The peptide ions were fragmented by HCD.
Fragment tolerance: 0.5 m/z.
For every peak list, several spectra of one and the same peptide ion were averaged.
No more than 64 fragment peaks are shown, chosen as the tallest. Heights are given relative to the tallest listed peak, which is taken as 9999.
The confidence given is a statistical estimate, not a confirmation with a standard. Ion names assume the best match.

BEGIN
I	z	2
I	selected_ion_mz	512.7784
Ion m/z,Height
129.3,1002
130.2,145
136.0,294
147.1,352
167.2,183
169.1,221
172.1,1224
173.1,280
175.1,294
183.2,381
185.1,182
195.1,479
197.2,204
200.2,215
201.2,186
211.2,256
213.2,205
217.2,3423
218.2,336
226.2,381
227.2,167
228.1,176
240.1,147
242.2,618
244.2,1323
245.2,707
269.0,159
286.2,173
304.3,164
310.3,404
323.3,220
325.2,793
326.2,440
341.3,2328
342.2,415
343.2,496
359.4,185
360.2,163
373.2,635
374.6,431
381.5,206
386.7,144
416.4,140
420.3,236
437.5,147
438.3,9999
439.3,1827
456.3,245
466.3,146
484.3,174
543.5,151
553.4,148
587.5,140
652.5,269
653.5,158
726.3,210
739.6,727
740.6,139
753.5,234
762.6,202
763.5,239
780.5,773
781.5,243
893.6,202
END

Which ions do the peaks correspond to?
  147.1 y1+ +K
  244.2 y2+ +P
  341.3 y3+ +P
  438.3 y4+ +P
  652.5 y6+ +VD
  780.5 y7+ +Q
  893.6 y8+ +L
  245.2 b2+ +ML
  373.2 b3+ +Q
  226.2 y2-H2O+
  323.3 y3-H2O+
  420.3 y4-H2O+
  217.2 a2+
  439.3 y4+ 13C

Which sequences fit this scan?
MLQVDPPPK (99%)